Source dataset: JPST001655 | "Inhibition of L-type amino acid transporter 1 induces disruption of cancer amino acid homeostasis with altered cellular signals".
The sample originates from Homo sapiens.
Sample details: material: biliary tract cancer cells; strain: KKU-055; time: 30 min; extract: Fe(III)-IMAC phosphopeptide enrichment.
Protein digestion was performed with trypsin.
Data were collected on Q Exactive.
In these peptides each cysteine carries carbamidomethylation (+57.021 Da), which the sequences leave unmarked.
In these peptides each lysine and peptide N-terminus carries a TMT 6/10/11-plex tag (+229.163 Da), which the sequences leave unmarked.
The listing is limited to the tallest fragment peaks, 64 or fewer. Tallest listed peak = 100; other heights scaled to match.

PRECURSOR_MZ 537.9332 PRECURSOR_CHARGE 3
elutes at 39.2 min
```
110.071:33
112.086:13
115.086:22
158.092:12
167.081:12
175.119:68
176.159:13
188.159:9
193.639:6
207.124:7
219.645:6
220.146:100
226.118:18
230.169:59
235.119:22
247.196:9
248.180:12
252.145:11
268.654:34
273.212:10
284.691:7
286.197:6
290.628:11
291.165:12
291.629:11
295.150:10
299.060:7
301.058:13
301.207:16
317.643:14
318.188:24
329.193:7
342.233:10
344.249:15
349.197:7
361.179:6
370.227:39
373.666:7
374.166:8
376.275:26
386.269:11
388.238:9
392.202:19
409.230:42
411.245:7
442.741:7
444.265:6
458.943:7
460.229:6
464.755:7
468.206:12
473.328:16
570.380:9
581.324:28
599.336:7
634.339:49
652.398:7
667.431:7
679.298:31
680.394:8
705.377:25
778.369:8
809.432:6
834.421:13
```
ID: AS[+79.9663]PNVEAPQPHR (confidence 99%)
Molecular formula: C63[13C]4H108N20[15N]O23P; Theoretical neutral mass: 1610.7769 Da; Explained intensity: 47%; Bond coverage: 8 of 11; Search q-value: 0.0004; Source protein: Lipopolysaccharide-responsive and beige-like anchor protein (LRBA, P50851); Protein positions: 1260-1271; Organism: Homo sapiens
Annotation:
- Imm-H, 110.071
- Imm-R-17, 112.086
- y1-17, 158.092
- y1, 175.119
- tag ion, 230.169
- a1, 273.212
- y2-17, 295.150
- b1, 301.207
- b2-98, 370.227
- y3-17, 392.202
- y3, 409.230
- internal PQPH, 460.229
- b2, 468.206
- b4-98, 581.324
- y5, 634.339
- b4, 679.298
- b5-98, 680.394
- y6, 705.377
- b5, 778.369
- b6-98, 809.432
- y7, 834.421